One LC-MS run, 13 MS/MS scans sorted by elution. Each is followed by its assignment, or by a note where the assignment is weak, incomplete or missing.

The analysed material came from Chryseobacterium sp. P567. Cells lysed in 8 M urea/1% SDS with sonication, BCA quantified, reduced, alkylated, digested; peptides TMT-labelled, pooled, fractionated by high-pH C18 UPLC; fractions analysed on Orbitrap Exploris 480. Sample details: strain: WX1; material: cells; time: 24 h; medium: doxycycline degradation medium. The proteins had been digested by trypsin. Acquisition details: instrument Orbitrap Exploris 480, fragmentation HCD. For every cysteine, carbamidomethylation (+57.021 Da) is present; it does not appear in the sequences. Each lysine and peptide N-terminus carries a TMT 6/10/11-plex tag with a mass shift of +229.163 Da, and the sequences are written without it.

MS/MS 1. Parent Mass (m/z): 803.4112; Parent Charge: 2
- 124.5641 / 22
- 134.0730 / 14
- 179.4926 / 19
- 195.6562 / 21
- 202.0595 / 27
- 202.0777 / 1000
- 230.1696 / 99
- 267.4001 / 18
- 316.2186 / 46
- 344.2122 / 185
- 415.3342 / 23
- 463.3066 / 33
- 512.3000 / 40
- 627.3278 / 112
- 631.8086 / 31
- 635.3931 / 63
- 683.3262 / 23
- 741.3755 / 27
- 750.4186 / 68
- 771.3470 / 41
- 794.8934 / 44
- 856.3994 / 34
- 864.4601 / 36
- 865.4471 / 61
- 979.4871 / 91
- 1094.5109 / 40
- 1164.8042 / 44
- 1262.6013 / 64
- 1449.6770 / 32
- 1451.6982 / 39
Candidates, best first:
* NPAN(deam)NN(deam)DATSK [95%]
Labelled peaks:
230.1696  whole tag
316.2186  a1
344.2122  b1
463.3066  y2
512.3000  b3
627.3278  b4
631.8086  y10²⁺
635.3931  y4
741.3755  b5
750.4186  y5
794.8934  precursor-NH3²⁺
856.3994  b6
865.4471  y6
979.4871  y7
1094.5109  y8
1262.6013  y10

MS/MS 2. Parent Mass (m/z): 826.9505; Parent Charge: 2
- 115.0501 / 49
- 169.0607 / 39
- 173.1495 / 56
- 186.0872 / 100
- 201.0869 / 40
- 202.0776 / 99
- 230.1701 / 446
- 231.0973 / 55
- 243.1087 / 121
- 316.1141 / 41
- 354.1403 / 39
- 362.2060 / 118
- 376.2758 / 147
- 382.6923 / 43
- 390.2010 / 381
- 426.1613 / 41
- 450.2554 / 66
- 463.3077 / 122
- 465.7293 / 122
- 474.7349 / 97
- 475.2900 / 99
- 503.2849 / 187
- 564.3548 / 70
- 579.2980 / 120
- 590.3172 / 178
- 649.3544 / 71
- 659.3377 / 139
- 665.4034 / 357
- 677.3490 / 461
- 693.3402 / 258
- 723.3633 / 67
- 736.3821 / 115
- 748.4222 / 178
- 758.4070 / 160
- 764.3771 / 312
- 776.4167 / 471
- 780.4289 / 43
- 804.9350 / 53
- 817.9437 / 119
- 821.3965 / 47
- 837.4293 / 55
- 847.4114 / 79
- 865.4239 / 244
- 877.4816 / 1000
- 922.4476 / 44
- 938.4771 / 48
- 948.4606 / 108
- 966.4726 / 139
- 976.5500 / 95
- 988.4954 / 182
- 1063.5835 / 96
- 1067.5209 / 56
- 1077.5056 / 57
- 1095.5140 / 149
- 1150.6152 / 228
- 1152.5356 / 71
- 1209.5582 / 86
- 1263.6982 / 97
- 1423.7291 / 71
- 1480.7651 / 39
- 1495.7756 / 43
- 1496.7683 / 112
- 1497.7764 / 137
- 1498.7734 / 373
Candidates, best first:
* CISSVPDTTSK [99%]
Labelled peaks:
230.1701  whole tag
362.2060  a1
376.2758  y1
390.2010  b1
463.3077  y2
475.2900  a2
503.2849  b2
564.3548  y3
590.3172  b3
649.3544  a4
659.3377  b4-H2O
665.4034  y4
677.3490  b4
748.4222  a5
758.4070  b5-H2O
776.4167  b5
780.4289  y5
817.9437  precursor-H2O²⁺
877.4816  y6
976.5500  y7
988.4954  b7
1063.5835  y8
1150.6152  y9
1263.6982  y10

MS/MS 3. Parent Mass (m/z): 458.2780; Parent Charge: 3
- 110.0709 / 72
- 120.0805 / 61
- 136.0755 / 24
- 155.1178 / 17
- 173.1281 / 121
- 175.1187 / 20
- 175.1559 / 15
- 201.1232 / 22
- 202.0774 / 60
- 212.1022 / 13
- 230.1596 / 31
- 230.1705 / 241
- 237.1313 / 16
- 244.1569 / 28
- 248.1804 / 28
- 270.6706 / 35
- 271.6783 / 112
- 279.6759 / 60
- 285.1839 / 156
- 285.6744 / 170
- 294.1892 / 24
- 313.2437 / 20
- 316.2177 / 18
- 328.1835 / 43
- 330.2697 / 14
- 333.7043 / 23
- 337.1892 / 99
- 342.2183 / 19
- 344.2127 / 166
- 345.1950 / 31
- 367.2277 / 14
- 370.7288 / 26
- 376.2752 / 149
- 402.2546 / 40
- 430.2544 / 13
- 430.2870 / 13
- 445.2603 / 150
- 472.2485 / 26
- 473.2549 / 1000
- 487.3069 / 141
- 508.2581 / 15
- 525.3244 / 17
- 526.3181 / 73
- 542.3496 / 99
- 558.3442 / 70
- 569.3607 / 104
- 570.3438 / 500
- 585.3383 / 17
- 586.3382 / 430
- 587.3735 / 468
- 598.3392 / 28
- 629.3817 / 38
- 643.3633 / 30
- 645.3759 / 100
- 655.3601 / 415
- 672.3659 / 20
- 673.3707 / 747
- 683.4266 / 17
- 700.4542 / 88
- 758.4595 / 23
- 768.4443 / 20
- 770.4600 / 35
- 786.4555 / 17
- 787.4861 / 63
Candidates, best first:
* NEISIQT(-h2o)K [90%]
Labelled peaks:
173.1281  int IS-CO
201.1232  int IS
212.1022  int QT(-h2o)
230.1596  y2²⁺
230.1705  whole tag
285.1839  y3-H2O²⁺
285.6744  y3-NH3²⁺
294.1892  y3²⁺
316.2177  a1
342.2183  y4-NH3²⁺
344.2127  b1
376.2752  y1
445.2603  a2
473.2549  b2
558.3442  a3
569.3607  y3-H2O
570.3438  y3-NH3
586.3382  b3
587.3735  y3
645.3759  a4
655.3601  b4-H2O
673.3707  b4
683.4266  y4-NH3
700.4542  y4
758.4595  a5
768.4443  b5-H2O
770.4600  y5-NH3
786.4555  b5
787.4861  y5

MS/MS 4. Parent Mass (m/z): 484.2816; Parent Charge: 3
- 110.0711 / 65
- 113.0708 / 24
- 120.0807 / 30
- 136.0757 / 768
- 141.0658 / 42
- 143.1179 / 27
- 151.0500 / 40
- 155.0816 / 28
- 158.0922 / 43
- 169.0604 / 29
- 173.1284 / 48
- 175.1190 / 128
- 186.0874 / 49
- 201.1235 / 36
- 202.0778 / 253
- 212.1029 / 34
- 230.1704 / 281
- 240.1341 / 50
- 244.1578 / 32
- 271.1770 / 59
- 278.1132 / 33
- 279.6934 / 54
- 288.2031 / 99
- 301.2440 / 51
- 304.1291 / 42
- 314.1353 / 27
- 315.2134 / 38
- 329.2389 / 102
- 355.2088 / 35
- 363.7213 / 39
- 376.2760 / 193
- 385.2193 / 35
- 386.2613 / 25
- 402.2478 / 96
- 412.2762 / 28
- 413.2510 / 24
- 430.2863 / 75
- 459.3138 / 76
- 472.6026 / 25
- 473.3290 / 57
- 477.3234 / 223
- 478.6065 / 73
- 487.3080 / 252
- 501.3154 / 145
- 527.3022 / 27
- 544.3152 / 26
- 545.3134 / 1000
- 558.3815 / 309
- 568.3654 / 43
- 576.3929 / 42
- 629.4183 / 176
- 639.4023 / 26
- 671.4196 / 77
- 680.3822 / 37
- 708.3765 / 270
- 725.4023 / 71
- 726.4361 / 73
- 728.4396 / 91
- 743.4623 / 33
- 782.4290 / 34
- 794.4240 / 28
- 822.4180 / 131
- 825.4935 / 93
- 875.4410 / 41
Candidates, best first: not identified

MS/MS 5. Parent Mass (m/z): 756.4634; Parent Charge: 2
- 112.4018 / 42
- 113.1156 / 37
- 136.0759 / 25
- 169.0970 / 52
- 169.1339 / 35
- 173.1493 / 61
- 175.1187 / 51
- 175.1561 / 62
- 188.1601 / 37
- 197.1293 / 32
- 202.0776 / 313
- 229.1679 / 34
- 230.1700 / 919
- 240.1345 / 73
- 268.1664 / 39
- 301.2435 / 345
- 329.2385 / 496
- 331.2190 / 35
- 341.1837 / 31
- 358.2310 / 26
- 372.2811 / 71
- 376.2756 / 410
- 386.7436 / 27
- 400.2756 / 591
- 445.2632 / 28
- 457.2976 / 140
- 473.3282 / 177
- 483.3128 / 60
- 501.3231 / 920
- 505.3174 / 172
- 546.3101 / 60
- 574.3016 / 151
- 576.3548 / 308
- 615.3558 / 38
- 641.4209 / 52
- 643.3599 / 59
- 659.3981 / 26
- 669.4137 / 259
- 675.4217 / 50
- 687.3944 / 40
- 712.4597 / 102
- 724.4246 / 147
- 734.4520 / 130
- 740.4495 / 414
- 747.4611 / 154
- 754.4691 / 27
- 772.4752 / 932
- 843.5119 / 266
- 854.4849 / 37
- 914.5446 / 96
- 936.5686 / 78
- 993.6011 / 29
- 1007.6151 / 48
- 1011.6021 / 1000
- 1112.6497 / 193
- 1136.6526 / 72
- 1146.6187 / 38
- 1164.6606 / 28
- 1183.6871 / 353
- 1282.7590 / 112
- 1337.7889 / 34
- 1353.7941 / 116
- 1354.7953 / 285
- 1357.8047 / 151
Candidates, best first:
* VATPAAPVAEK [65%]
* VATPAAVPAEK [5%]
* other [30%]
Labelled peaks (top candidate):
169.0970  int PA
169.1339  int PV-CO
197.1293  int PV
230.1700  whole tag
240.1345  int PAA
268.1664  int APV
301.2435  a1
329.2385  b1
341.1837  int ATPA
372.2811  a2
376.2756  y1
386.7436  y5²⁺
400.2756  b2
473.3282  a3
483.3128  b3-H2O
501.3231  b3
505.3174  y2
576.3548  y3
641.4209  a5
669.4137  b5
675.4217  y4
712.4597  a6
740.4495  b6
747.4611  precursor-H2O²⁺
754.4691  y5-H2O
772.4752  y5
843.5119  y6
914.5446  y7
936.5686  b8
993.6011  y8-H2O
1007.6151  b9
1011.6021  y8
1112.6497  y9
1136.6526  b10
1183.6871  y10

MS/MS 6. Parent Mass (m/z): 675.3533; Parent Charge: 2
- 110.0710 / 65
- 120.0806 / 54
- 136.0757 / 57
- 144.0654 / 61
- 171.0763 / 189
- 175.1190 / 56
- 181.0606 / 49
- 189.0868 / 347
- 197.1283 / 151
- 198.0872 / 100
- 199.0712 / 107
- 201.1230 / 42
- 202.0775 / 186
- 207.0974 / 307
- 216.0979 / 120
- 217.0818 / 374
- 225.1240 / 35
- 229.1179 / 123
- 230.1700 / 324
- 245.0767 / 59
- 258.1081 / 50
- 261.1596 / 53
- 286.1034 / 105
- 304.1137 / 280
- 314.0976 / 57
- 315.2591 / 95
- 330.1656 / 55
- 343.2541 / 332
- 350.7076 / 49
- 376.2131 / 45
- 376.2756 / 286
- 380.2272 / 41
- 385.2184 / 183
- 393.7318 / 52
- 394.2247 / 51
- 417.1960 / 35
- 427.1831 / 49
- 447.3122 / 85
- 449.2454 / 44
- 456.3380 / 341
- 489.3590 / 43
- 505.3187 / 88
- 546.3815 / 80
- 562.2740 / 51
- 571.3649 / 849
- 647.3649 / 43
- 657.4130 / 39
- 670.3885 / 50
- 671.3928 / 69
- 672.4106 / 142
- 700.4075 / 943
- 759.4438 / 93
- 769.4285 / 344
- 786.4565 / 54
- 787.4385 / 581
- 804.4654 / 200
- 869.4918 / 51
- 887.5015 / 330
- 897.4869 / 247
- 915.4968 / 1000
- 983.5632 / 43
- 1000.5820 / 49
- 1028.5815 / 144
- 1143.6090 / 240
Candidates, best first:
* IIDESQLDTS [99%]
Labelled peaks:
189.0868  y2-H2O
198.0872  int SQ-H2O
199.0712  int ES-H2O
201.1230  int ID-CO
207.0974  y2
216.0979  int SQ
217.0818  int ES
229.1179  int ID
230.1700  whole tag
245.0767  int DE
304.1137  y3-H2O
315.2591  a1
330.1656  int LDT
343.2541  b1
417.1960  y4-H2O
456.3380  b2
571.3649  b3
672.4106  a4
700.4075  b4
759.4438  a5
769.4285  b5-H2O
787.4385  b5
887.5015  a6
897.4869  b6-H2O
915.4968  b6
1000.5820  a7
1028.5815  b7
1143.6090  b8

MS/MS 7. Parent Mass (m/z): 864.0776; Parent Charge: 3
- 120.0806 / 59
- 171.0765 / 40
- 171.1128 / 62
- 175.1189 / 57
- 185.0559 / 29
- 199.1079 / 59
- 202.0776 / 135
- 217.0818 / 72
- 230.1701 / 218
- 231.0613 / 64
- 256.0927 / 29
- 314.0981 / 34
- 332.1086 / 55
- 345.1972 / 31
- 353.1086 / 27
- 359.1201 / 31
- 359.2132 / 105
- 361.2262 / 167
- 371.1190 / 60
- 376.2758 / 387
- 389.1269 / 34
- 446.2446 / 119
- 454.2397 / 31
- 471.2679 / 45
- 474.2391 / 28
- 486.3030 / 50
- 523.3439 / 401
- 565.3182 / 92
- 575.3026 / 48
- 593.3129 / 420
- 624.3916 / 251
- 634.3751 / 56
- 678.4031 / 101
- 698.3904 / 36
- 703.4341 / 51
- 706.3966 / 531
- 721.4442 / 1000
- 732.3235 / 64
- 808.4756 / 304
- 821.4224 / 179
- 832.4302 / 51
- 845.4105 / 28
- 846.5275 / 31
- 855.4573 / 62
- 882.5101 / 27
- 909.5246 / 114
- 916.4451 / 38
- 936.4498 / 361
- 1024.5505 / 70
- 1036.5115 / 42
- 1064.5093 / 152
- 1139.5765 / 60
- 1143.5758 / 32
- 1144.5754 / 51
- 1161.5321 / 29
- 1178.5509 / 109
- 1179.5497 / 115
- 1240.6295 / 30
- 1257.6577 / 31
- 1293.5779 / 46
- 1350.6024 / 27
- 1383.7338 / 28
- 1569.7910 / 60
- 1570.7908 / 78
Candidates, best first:
* ESFIN(deam)DQNN(deam)GTDDTSPTFK [90%]
* ESFIN(deam)DQN(deam)NGTDDTSPTFK [5%]
Labelled peaks (top candidate):
120.0806  F immonium
171.1128  int PT-CO
199.1079  int PT
217.0818  int TD
230.1701  whole tag
231.0613  int N(deam)D
314.0981  int TDD-H2O
332.1086  int TDD
359.1201  int N(deam)DQ
359.2132  b1
361.2262  y4²⁺
376.2758  y1
389.1269  int N(deam)GTD
446.2446  b2
523.3439  y2
565.3182  a3
575.3026  b3-H2O
593.3129  b3
624.3916  y3
678.4031  a4
703.4341  y4-H2O
706.3966  b4
721.4442  y4
808.4756  y5
821.4224  b5
909.5246  y6
936.4498  b6
1024.5505  y7
1036.5115  a7
1064.5093  b7
1139.5765  y8
1161.5321  b8-NH3
1178.5509  b8
1179.5497  b8 iso1
1240.6295  y9
1293.5779  b9
1350.6024  b10

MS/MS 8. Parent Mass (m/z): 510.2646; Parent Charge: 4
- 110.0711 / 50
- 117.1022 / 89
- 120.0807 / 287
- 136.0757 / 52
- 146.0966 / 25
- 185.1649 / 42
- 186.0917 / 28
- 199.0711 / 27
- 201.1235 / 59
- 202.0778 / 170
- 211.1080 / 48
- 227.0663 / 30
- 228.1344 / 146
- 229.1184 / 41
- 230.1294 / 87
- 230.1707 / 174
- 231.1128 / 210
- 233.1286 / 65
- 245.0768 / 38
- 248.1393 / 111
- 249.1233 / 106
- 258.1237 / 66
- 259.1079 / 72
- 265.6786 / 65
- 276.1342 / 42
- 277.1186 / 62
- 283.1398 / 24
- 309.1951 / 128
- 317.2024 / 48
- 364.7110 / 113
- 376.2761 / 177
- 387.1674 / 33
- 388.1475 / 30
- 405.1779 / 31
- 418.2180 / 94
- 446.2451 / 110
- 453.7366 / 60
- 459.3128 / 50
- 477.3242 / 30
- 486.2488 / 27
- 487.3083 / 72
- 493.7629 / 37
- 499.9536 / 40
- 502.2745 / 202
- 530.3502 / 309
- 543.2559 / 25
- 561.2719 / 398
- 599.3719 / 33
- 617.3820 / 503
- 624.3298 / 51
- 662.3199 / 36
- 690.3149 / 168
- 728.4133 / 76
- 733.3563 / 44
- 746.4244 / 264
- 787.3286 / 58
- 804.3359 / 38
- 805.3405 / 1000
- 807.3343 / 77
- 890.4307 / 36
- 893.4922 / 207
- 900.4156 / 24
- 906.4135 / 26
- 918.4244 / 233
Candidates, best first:
* SEDEDLVQFESAT(-h2o)K [85%]
* other [15%]
Labelled peaks:
120.0807  F immonium
201.1235  int DL-CO
227.0663  int ED-H2O
228.1344  int VQ
229.1184  int DL
230.1707  whole tag
245.0768  int ED
248.1393  int QF-CO
249.1233  int FE-CO
259.1079  int FE-H2O
265.6786  y3²⁺
276.1342  int QF
277.1186  int FE
309.1951  y4²⁺
317.2024  b1
364.7110  y5-H2O²⁺
376.2761  y1
387.1674  int QFE-H2O
405.1779  int QFE
446.2451  b2
459.3128  y2
502.2745  y7-H2O²⁺
530.3502  y3
543.2559  b3-H2O
561.2719  b3
599.3719  y4-H2O
617.3820  y4
662.3199  a4
690.3149  b4
728.4133  y5-H2O
746.4244  y5
787.3286  b5-H2O
805.3405  b5
890.4307  a6
893.4922  y6
900.4156  b6-H2O
918.4244  b6

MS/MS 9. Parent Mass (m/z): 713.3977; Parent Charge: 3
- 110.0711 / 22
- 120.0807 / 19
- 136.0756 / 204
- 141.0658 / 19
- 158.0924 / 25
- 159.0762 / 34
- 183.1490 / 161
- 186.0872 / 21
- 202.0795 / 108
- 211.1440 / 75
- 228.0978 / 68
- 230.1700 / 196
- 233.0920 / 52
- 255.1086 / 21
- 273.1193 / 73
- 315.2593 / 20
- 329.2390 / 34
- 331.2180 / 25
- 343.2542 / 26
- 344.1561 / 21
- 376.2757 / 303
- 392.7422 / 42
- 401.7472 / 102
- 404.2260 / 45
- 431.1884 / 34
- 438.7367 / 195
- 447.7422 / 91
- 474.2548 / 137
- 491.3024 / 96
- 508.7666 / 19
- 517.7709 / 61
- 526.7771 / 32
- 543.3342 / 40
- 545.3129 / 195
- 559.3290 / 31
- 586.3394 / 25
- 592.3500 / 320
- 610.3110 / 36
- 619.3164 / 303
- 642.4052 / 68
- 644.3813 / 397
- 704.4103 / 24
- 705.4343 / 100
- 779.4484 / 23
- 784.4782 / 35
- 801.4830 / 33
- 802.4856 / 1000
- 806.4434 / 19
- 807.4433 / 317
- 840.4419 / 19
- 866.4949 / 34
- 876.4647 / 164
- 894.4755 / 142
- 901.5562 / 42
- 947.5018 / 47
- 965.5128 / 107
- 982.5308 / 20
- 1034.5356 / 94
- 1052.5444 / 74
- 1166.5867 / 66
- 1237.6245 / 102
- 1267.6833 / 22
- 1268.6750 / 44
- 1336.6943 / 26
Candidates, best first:
* VTDVYSASNAVPITDK [99%]
Labelled peaks:
136.0756  Y immonium
141.0658  int SA-H2O
158.0924  int NA-CO
159.0762  int SA
183.1490  int PI-CO
186.0872  int NA
211.1440  int PI
230.1700  whole tag
255.1086  int ASN-H2O
273.1193  int ASN
329.2390  b1
344.1561  int ASNA
376.2757  y1
392.7422  y5-H2O²⁺
401.7472  y5²⁺
491.3024  y2
545.3129  b3
592.3500  y3
644.3813  b4
705.4343  y4
779.4484  a5
784.4782  y5-H2O
802.4856  y5
807.4433  b5
876.4647  b6-H2O
894.4755  b6
901.5562  y6
947.5018  b7-H2O
965.5128  b7
1034.5356  b8-H2O
1052.5444  b8
1166.5867  b9
1237.6245  b10
1336.6943  b11

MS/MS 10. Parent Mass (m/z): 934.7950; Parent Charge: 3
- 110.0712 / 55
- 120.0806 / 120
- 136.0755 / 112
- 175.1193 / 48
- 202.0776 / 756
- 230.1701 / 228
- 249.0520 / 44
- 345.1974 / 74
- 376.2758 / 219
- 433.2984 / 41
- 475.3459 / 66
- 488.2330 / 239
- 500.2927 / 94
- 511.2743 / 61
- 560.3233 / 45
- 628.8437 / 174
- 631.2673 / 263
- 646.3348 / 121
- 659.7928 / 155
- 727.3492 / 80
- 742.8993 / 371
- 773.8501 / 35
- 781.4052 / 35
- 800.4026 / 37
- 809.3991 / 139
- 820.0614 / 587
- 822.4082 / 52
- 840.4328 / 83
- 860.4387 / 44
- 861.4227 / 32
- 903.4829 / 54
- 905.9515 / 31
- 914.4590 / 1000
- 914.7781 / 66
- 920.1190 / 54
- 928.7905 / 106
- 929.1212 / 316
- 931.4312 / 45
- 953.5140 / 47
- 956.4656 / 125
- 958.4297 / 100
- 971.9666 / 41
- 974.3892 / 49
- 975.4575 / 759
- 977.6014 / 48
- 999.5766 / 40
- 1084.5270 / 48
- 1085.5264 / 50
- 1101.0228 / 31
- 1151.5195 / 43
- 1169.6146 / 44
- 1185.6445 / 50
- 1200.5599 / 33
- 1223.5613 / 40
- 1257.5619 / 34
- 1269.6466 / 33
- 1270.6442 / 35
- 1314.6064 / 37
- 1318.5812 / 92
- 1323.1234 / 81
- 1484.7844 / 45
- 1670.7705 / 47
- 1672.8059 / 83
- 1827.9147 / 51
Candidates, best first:
* DTREEDPMDVEAGEAGLNFVK plus a sodium ion in place of a proton (+21.982 Da), site not determined [90%]
Labelled peaks:
120.0806  F immonium
230.1701  whole tag
345.1974  b1
376.2758  y1
475.3459  y2
488.2330  b6²⁺
628.8437  y10²⁺
659.7928  b9²⁺
742.8993  y12²⁺
773.8501  b11²⁺
820.0614  y20³⁺
860.4387  b5
905.9515  y15-NH3²⁺
914.4590  y15²⁺
928.7905  precursor-H2O³⁺
929.1212  precursor-NH3³⁺
958.4297  b6-NH3
971.9666  y16²⁺
975.4575  b6
977.6014  y7
1101.0228  y18²⁺
1185.6445  y9
1318.5812  b9
1484.7844  y12
1827.9147  y15

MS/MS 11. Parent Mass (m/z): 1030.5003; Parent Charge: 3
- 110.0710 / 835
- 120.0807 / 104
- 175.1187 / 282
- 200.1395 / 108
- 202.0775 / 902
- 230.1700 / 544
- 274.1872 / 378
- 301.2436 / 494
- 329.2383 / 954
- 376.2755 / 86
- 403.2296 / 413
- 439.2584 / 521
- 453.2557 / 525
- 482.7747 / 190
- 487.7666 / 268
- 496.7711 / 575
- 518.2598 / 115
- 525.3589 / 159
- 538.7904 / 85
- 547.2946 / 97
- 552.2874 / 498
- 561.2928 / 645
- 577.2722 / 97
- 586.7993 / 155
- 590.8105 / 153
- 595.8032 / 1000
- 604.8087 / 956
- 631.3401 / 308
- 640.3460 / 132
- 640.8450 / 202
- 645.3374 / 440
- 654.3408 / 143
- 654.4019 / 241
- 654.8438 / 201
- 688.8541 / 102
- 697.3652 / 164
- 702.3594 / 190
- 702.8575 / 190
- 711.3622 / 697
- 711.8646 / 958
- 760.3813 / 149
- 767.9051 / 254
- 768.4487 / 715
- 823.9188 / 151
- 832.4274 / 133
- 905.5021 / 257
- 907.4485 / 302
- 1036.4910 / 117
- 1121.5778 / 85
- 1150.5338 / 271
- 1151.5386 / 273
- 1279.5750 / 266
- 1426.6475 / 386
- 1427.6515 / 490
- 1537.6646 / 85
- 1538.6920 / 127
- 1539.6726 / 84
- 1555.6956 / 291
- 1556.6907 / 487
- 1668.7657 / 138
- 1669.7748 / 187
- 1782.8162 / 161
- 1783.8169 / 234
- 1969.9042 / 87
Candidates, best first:
* VPVQ(deam)GGHSESVNIEFENEFELDEVR [99%]
Labelled peaks:
110.0710  H immonium
120.0807  F immonium
175.1187  y1
230.1700  whole tag
274.1872  y2
301.2436  a1
329.2383  b1
403.2296  y3
453.2557  b7²⁺
487.7666  b8-H2O²⁺
496.7711  b8²⁺
518.2598  y4
525.3589  b3
552.2874  b9-H2O²⁺
561.2928  b9²⁺
577.2722  int PVQ(deam)GGH
595.8032  b10-H2O²⁺
604.8087  b10²⁺
631.3401  y5
645.3374  b11-H2O²⁺
654.3408  b11²⁺
654.4019  b4
654.8438  b11²⁺ iso1
702.3594  b12-H2O²⁺
702.8575  b12-NH3²⁺
711.3622  b12²⁺
711.8646  b12²⁺ iso1
760.3813  y6
767.9051  b13²⁺
768.4487  b6
823.9188  b14-NH3²⁺
832.4274  b14²⁺
905.5021  b7
907.4485  y7
1036.4910  y8
1121.5778  b9
1150.5338  y9
1151.5386  y9 iso1
1279.5750  y10
1426.6475  y11
1427.6515  y11 iso1
1555.6956  y12
1556.6907  y12 iso1
1668.7657  y13
1669.7748  y13 iso1
1782.8162  y14
1783.8169  y14 iso1

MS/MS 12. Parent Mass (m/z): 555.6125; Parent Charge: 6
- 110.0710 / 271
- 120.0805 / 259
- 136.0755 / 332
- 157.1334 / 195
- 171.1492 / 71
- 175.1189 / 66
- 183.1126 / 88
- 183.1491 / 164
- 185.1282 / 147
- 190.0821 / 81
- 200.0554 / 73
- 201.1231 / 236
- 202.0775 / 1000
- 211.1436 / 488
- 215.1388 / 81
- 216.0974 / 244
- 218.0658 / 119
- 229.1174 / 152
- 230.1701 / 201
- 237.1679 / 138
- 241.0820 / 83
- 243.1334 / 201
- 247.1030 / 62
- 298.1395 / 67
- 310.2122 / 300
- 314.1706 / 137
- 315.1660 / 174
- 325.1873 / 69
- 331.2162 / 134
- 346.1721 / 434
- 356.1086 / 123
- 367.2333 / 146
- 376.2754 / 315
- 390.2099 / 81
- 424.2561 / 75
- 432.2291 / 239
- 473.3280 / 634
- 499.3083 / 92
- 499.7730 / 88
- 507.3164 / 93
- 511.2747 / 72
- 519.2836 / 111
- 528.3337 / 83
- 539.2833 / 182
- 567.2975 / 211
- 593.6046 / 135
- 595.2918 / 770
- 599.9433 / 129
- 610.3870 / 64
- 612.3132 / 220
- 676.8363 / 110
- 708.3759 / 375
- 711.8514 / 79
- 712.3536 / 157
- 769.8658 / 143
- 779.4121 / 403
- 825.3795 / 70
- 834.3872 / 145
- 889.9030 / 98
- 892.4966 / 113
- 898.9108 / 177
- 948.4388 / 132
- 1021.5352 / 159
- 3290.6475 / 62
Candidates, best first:
* DSYIALEISQ(deam)VVEEDAEGEHHHHPK [75%]
* DSYIALEISQVVEEDAEGEHHHHPK as its M+1 isotope [15%]
Labelled peaks (top candidate):
110.0710  H immonium
136.0755  Y immonium
230.1701  whole tag
237.1679  y2²⁺
314.1706  int ALE
376.2754  y1
432.2291  b2
473.3280  y2
567.2975  a3
595.2918  b3
610.3870  y3
708.3759  b4
779.4121  b5
892.4966  b6
1021.5352  b7

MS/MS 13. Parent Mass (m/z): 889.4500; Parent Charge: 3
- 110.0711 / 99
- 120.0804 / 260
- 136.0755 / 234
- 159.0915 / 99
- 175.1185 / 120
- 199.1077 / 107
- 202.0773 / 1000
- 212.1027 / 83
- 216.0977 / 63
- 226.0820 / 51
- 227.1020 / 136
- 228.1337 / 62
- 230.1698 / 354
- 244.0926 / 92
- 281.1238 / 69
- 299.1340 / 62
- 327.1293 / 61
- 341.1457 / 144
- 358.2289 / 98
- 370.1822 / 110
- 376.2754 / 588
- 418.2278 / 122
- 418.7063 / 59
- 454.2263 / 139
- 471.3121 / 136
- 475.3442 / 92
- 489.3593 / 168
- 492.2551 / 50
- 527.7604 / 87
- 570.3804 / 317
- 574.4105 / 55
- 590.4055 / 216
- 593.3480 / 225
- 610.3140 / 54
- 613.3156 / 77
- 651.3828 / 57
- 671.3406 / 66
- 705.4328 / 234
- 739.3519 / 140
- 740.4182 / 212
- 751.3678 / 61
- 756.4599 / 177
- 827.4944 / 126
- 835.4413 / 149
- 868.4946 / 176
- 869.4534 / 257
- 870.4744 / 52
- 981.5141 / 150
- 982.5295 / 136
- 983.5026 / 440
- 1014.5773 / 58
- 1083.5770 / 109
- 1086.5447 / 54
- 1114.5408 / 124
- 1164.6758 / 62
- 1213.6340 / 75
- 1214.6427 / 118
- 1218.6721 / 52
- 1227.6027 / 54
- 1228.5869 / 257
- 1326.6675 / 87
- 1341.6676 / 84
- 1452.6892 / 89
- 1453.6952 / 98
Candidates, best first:
* QLVWAQEEPENMGAW(ox)SYILR as its M+1 isotope [70%]
* QLVWAQEEPENM(ox)GAWSYILR as its M+1 isotope [10%]
* other [20%]
Labelled peaks (top candidate):
136.0755  Y immonium
159.0915  W immonium
175.1185  y1
230.1698  whole tag
341.1457  int PEN
358.2289  b1
418.2278  y6-H2O²⁺
471.3121  b2
570.3804  b3
651.3828  y5
756.4599  b4
827.4944  b5
835.4413  y6-H2O
981.5141  y8
1213.6340  b8
1214.6427  b8 iso1
1452.6892  y12
1453.6952  y12 iso1